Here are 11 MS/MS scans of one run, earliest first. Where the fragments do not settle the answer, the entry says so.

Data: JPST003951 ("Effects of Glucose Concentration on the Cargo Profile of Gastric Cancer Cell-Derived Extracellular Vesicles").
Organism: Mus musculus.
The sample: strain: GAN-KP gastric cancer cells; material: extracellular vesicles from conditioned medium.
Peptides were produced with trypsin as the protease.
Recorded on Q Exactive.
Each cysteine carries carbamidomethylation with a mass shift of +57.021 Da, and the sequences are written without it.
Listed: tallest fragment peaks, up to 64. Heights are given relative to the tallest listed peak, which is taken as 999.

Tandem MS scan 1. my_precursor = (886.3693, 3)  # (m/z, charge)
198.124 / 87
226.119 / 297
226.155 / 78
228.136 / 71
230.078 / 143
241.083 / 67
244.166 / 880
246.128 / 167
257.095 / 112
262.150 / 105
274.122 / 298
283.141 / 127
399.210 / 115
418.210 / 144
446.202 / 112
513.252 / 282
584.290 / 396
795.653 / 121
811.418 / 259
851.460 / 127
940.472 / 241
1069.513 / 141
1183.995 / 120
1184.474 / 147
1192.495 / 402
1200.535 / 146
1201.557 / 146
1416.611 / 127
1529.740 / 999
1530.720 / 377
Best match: ICPQGYTCCTSEMEENLANHSR - 90%
Peak assignments: y2 262.15 | y3 399.21 | y4 513.25 | y5 584.29 | y7 811.42 | y8 940.47 | y9 1069.51 | y10 1200.54 | y12 1416.61 | y20++ 1192.50 | b2 274.12 | y20-NH3++ 1184.00 | a2 246.13 | internal PQ-CO 198.12 | internal PQ 226.12 | internal NL 228.14 | internal PQG 283.14 | internal PQGY 446.20

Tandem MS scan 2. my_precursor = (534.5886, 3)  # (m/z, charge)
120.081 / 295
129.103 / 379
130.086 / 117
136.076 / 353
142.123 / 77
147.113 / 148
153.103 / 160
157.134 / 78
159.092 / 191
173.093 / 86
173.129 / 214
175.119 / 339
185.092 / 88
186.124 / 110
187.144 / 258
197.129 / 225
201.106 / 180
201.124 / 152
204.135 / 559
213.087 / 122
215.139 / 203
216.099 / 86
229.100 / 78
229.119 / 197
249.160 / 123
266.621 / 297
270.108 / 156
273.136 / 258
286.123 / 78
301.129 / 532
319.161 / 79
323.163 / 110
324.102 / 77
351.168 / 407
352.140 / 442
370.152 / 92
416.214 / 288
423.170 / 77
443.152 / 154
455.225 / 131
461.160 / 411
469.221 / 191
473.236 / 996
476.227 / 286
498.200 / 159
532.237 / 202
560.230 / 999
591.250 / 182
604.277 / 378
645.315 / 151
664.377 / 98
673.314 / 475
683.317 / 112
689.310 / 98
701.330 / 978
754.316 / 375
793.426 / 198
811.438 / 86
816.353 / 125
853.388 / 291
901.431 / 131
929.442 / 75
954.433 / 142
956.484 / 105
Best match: HYCVILDPMGPDGK - 99%
Peak assignments: y1 147.11 | y2 204.14 | y3 319.16 | y4 416.21 | y5 473.24 | y6 604.28 | y7 701.33 | y7++ 351.17 | y8 816.35 | y9 929.44 | b2 301.13 | b3 461.16 | b4 560.23 | b5 673.31 | b7 901.43 | y1-H2O 129.10 | y1-NH3 130.09 | y2-H2O 186.12 | y5-H2O 455.23 | y7-H2O 683.32 | b3-H2O 443.15 | a2 273.14 | a4 532.24 | a5 645.32 | internal DP-CO 185.09 | internal PM-CO 201.11 | internal LD-CO 201.12 | internal DP 213.09 | internal PM 229.10 | internal LD 229.12 | internal GPD 270.11 | internal PMG 286.12 | internal YC 324.10 | internal YCV 423.17 | internal PMGPD 498.20 | imm(Y) 136.08

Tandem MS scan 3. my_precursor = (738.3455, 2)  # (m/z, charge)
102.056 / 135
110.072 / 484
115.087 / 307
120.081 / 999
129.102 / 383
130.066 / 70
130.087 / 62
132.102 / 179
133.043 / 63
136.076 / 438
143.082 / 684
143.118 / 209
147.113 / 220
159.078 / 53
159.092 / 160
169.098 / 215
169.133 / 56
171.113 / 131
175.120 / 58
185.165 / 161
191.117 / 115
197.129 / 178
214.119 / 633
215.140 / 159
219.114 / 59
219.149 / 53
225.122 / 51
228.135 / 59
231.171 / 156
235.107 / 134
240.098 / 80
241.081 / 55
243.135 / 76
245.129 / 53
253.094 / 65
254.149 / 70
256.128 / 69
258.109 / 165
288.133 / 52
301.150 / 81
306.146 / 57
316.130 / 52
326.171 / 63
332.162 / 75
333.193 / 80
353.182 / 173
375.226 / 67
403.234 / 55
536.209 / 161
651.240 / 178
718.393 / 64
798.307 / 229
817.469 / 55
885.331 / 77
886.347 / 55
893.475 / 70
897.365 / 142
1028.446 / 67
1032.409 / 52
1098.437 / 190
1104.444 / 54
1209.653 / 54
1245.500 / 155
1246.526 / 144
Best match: AAAFSPADHDDFVI - 90%
Peak assignments: y1 132.10 | y2 231.17 | b2 143.08 | b3 214.12 | a2 115.09 | internal SPA 256.13 | internal AFS-H2O 288.13 | internal AFS 306.15 | internal FSP 332.16 | internal PADHD 536.21 | internal PADHDD 651.24 | imm(H) 110.07 | imm(F) 120.08

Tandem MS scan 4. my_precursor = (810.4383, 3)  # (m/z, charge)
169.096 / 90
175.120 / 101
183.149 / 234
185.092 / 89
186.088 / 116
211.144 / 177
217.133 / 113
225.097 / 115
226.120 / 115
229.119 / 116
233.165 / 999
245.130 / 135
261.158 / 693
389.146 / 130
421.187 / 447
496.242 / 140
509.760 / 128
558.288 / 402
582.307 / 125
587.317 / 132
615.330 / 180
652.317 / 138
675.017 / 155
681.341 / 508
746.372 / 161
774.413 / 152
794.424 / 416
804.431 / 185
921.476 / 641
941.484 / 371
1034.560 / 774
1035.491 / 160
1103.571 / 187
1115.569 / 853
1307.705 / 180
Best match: LFFSHNKVEVLPSHLFLCNK - 90%
Peak assignments: y3 421.19 | y5 681.34 | y6 794.42 | y8++ 509.76 | y9 1115.57 | y9++ 558.29 | b2 261.16 | a2 233.17 | precursor-H2O+++ 804.43 | internal LP-CO 183.15 | internal PS 185.09 | internal LP 211.14 | internal SH 225.10 | internal VE 229.12 | internal PSHLF 582.31

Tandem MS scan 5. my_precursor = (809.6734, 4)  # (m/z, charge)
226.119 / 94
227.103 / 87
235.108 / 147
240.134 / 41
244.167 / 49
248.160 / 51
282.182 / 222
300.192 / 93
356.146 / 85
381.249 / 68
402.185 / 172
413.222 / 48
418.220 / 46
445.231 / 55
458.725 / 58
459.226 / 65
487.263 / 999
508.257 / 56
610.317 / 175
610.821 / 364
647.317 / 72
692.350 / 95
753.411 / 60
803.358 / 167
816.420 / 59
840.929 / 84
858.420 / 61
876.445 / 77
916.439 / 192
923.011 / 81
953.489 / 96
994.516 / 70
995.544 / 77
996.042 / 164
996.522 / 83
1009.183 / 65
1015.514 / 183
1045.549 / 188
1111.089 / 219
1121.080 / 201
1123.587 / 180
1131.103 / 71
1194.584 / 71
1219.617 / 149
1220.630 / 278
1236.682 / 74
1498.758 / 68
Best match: NFRPQCLVMTGSPNSRPALLHLVHDFTK - 90%
Peak assignments: y2 248.16 | y5 647.32 | y8 996.52 | y16++ 923.01 | y19++ 1045.55 | y20++ 1111.09 | b3 418.22 | b6 803.36 | b6++ 402.19 | b7 916.44 | b7++ 458.73 | b8 1015.51 | b8++ 508.26 | internal PAL 282.18 | b7++ 13C 459.23

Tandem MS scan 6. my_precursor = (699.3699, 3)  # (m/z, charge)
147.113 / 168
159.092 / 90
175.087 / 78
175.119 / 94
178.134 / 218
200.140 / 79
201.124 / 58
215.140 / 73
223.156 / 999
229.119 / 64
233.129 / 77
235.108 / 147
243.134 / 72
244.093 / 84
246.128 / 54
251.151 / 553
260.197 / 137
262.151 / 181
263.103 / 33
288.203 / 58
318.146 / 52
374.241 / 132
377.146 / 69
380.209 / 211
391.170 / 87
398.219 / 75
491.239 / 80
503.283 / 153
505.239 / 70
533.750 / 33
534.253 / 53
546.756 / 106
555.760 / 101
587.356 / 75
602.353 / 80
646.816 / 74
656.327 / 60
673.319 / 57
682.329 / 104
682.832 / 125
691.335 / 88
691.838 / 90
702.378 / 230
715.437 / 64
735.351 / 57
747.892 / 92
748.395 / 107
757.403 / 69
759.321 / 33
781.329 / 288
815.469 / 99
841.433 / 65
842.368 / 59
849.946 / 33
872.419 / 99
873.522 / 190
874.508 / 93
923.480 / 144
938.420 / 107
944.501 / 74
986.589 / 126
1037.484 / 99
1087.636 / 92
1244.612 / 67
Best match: HIFWGSGSHTLSALVENLK - 99%
Peak assignments: y1 147.11 | y2 260.20 | y3 374.24 | y4 503.28 | y5 602.35 | y6 715.44 | y9 986.59 | y10 1087.64 | y16++ 849.95 | y17++ 923.48 | b2 251.15 | b3 398.22 | b9++ 505.24 | b10++ 555.76 | b13++ 691.34 | y15-NH3++ 748.40 | y16-NH3++ 841.43 | b3-H2O 380.21 | b10-H2O++ 546.76 | b12-H2O++ 646.82 | b13-H2O++ 682.33 | a2 223.16 | internal LS 201.12 | internal TL 215.14 | internal VE 229.12 | internal EN 244.09 | imm(W) 159.09 | b13-H2O++ 13C 682.83 | b13++ 13C 691.84

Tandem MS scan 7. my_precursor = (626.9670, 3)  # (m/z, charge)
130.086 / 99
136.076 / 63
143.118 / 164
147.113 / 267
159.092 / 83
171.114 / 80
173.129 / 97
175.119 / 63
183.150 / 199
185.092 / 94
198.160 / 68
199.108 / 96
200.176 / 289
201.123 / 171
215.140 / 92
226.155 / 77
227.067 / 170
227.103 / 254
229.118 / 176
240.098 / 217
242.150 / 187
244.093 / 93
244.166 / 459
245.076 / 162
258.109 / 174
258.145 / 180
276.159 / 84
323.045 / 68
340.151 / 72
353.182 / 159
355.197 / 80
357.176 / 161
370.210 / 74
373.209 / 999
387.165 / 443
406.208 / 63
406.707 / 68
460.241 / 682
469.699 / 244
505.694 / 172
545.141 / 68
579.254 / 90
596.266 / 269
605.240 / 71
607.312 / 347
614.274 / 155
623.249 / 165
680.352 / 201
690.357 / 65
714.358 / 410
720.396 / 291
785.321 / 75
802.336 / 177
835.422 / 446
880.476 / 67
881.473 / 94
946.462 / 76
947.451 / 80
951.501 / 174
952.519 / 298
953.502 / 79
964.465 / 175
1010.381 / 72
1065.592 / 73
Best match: EQLQDMGLEDLFSPEK - 99%
Peak assignments: y1 147.11 | y2 276.16 | y3 373.21 | y4 460.24 | y5 607.31 | y6 720.40 | y7 835.42 | y8 964.47 | b2 258.11 | b5 614.27 | b7 802.34 | y1-NH3 130.09 | y2-H2O 258.15 | y3-H2O 355.20 | y8-H2O 946.46 | b2-H2O 240.10 | b3-H2O 353.18 | b5-H2O 596.27 | b7-NH3 785.32 | internal GL-CO 143.12 | internal GL 171.11 | internal SP 185.09 | internal PE-CO 199.11 | internal DL-CO 201.12 | internal ED-H2O 227.07 | internal PE 227.10 | internal DL 229.12 | internal QL 242.15 | internal QD 244.09 | internal ED 245.08 | internal LQD 357.18 | internal QLQ 370.21

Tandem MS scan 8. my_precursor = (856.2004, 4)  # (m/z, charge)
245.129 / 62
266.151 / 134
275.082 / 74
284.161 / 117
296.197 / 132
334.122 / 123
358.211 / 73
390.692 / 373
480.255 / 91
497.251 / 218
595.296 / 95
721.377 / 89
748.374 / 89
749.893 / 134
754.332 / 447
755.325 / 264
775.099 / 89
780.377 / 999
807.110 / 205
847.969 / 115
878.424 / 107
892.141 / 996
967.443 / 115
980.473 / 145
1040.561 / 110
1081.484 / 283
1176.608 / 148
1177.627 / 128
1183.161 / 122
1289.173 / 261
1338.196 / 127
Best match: VTIM(ox)WTPPDSVVSGYRVEVLPVSLPGEHGQR - 60%
Peak assignments: y4 497.25 | y7 780.38 | y7++ 390.69 | y9 980.47 | y11 1176.61 | y19++ 1040.56 | y24++ 1289.17 | y25+++ 892.14 | b6 748.37 | b3-H2O 296.20 | internal PVS-H2O 266.15 | internal PVS 284.16 | internal M(ox)W 334.12

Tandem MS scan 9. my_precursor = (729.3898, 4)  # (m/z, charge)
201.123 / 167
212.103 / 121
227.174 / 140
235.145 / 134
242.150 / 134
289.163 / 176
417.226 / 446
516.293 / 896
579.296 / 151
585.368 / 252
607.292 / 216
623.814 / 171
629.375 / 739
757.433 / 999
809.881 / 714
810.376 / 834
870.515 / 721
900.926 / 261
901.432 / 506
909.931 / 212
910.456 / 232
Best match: HIQHTLVDSQSQEDISLLLQLVQNR - 90%
Peak assignments: y2 289.16 | y3 417.23 | y4 516.29 | y5 629.38 | y6 757.43 | y7 870.52 | b11++ 623.81 | b14++ 809.88 | b16++ 909.93 | b16-H2O++ 900.93 | b16-NH3++ 901.43 | internal IS 201.12 | internal LL 227.17 | internal IQ 242.15 | b14++ 13C 810.38

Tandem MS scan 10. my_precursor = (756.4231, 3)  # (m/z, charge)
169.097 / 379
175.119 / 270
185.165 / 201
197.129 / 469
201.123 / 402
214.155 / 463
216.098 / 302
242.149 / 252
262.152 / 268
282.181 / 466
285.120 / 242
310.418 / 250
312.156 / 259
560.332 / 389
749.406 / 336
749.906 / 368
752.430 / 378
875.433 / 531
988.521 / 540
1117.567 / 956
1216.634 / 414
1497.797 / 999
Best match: QLSQSLLPAIVELAEDAKWR - 90%
Peak assignments: y1 175.12 | y4 560.33 | y7 875.43 | y8 988.52 | y9 1117.57 | y10 1216.63 | y13 1497.80 | y13++ 749.41 | b2 242.15 | b3-NH3 312.16 | b7-H2O 752.43 | a2 214.16 | internal PA 169.10 | internal LS 201.12 | internal SQ 216.10 | internal LPA 282.18 | y13++ 13C 749.91

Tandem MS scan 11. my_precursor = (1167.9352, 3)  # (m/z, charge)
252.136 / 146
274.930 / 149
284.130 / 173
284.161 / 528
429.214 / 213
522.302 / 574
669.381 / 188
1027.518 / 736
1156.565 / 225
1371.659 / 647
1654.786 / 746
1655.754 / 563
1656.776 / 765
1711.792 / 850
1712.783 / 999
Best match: TSIVGYFPATVLWELLGPGESGAEGAETFYIAR - 60%
Peak assignments: y4 522.30 | y5 669.38 | y9 1027.52 | y10 1156.57 | y13 1371.66 | y16 1654.79 | y17 1711.79 | b3-H2O 284.16 | internal LWE 429.21 | y17 13C 1712.78